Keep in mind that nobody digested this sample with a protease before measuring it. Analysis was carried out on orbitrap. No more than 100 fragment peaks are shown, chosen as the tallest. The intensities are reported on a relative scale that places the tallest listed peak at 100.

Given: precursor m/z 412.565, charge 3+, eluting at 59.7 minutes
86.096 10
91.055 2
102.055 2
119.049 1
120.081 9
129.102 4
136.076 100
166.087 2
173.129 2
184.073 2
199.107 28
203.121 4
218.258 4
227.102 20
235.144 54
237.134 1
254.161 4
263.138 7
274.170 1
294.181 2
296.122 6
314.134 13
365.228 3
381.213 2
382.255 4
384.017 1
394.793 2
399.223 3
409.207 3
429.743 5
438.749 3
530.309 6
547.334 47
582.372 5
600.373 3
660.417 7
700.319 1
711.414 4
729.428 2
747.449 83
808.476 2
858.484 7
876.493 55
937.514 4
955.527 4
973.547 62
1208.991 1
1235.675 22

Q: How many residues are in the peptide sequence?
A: 10 residues long.

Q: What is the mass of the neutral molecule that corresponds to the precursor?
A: 1234.673 Da, the result of (m/z minus 1.00728) times 3.

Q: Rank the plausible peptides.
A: VYPESIPRKF, 99%

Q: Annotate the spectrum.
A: 136.076 Imm-Y | 747.449 y_6 | 973.547 y_8 | 876.493 y_7 | 235.144 a_2 | 547.334 y_4 | 199.107 int PE-CO | 1235.675 parent | 227.102 int PE | 314.134 int PES | 86.096 Imm-L/I | 120.081 Imm-F | 263.138 b_2 | 858.484 y_7-H2O | 660.417 y_5 | 530.309 y_4-NH3 | 296.122 int PES-H2O | 429.743 y_7-H2O++ | 955.527 y_8-H2O | 382.255 int PRK | 254.161 int PR | 438.749 y_7++ | 166.087 y_1 | 294.181 y_2 | 102.055 Imm-E | 274.170 y_4++

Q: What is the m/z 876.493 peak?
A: The ion observed at m/z 876.493 is y_7. It represents the last 7 residues (ESIPRKF), charge 1+.